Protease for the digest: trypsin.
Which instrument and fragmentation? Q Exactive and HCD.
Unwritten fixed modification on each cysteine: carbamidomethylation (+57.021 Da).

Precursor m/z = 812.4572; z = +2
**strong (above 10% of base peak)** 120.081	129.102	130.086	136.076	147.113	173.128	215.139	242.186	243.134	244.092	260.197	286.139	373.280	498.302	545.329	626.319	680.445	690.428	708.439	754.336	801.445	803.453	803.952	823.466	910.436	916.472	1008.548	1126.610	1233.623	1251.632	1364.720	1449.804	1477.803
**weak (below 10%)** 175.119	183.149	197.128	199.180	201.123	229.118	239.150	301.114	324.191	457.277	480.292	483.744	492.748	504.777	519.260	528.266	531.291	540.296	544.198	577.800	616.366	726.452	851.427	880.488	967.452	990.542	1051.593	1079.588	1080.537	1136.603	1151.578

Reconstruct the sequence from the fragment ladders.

A neutral mass of 1622.900 Da follows from the precursor at m/z 812.4572 with charge 2+.

In the y series, reading runs from the C-terminus and begins at water plus a proton (19.018):
y1 147.113: +128.095 = K
y2 260.197: +113.084 = L/I
y3 373.280: +113.083 = L/I
y5 545.329: +172.049 = a gap that could be D + G
y6 616.366: +71.037 = A
y8 801.445: +185.079 = a gap that could be A + N, or G + Q
y9 916.472: +115.027 = possibly D
y11 1126.610: +210.138 = a gap that could be L/I + P
Gap between the last y ion and the whole peptide (MH+): 497.30 = a gap of unknown composition

Starting from a proton (1.007), the b series reads from the N-terminus:
b2 243.134: +242.127 = a gap that could be E + L/I, or K + N
b4 498.302: +255.168 = a gap that could be R + V
b6 708.439: +210.137 = a gap that could be L/I + P
b7 823.466: +115.027 = possibly D
b8 880.488: +57.022 = G
b9 1008.548: +128.060 = Q
b10 1079.588: +71.040 = A
b11 1136.603: +57.015 = G
b12 1251.632: +115.029 = D
b13 1364.720: +113.088 = L/I
b14 1477.803: +113.083 = L/I
Step from the last b ion to MH+ less water: 128.09 = K

That gives [gap 242.127][gap 255.168][gap 210.137][gap 115.027]GQAGDLLK; these steps do not settle the rest. L is written for L/I.

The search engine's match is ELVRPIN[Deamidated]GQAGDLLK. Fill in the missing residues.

242.127: EL, 242.127 by calculation
255.168: VR, 255.170 by calculation
210.137: PI, 210.137 by calculation
115.027: N[Deamidated], 115.027 by calculation
The peptide's calculated mass is 1622.899 Da.

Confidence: confident, 99%
Interpreted peaks: 147.113 (y1), 260.197 (y2), 373.280 (y3), 545.329 (y5), 616.366 (y6), 801.445 (y8), 916.472 (y9), 1126.610 (y11), 243.134 (b2), 498.302 (b4), 708.439 (b6), 823.466 (b7), 880.488 (b8), 1008.548 (b9), 504.777 (b9++), 1079.588 (b10), 540.296 (b10++), 1136.603 (b11), 1251.632 (b12), 626.319 (b12++), 1364.720 (b13), 1477.803 (b14), 129.102 (y1-H2O), 130.086 (y1-NH3), 242.186 (y2-H2O), 324.191 (b3-H2O), 480.292 (b4-H2O), 690.428 (b6-H2O), 990.542 (b9-H2O), 531.291 (b10-H2O++), 1233.623 (b12-H2O), 215.139 (a2), 680.445 (a6), 1051.593 (a10), 1449.804 (a14), 803.453 (p-H2O++), 201.123 (internal IN[Deamidated]-CO), 229.118 (internal IN[Deamidated]), 244.092 (internal AGD), 286.139 (internal IN[Deamidated]G), 301.114 (internal N[Deamidated]GQ), 803.952 (p-H2O++ isotope)